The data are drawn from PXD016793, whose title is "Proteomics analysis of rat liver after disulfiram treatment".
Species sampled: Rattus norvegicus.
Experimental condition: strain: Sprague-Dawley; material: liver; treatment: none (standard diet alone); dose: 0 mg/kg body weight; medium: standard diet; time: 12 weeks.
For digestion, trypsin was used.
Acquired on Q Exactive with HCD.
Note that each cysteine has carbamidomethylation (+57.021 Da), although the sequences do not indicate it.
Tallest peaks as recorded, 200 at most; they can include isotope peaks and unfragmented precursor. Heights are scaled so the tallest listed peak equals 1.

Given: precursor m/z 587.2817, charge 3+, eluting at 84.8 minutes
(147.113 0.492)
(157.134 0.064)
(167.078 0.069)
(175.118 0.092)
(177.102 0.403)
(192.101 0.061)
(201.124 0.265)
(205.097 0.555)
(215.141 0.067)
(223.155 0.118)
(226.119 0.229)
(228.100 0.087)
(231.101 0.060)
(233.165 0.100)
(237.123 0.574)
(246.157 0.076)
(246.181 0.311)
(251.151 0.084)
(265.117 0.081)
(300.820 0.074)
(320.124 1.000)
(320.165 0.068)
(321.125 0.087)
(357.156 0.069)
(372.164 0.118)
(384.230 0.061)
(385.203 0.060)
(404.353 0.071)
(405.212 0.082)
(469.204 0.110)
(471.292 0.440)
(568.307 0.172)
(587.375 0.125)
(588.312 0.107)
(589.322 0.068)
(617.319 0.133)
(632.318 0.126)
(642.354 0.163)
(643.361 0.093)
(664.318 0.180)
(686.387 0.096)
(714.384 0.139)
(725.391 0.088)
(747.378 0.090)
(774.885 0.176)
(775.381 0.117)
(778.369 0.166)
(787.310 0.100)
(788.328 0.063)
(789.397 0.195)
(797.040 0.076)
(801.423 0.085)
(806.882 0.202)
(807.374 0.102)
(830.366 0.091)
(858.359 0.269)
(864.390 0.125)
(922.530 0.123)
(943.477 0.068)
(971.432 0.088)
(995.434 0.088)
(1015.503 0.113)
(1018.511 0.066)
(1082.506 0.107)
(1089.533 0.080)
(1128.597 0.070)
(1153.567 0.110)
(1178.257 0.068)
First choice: no peptide assigned